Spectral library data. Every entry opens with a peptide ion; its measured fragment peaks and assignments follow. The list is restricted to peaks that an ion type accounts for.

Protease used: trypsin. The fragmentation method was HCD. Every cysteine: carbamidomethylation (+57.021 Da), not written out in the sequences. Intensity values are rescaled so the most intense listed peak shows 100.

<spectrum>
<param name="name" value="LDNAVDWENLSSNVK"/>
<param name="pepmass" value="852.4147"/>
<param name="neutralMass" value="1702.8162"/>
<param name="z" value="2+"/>
<mz>158.092 186.087 201.123 228.135 229.118 230.077 285.156 301.114 325.148 343.159 360.222 386.202 400.184 414.197 447.257 517.259 534.287 628.297 647.379 744.379 761.416 890.461 1076.535 1191.565 1290.630</mz>
<intensity>14 12 8 12 20 20 9 28 7 39 10 20 16 37 26 9 32 7 10 7 26 31 34 100 46</intensity>
<ann>"int NA-CO" "int NA" "a2" "int NL" "b2" "int DN" "int NAV" "int DNA" "b3-H2O" "b3" "y3" "a4" "int DNAV" "b4" "y4" "y5-NH3" "y5" "b6" "y6" "y7-NH3" "y7" "y8" "y9" "y10" "y11"</ann>
</spectrum>
Estimated confidence: near certain, 99%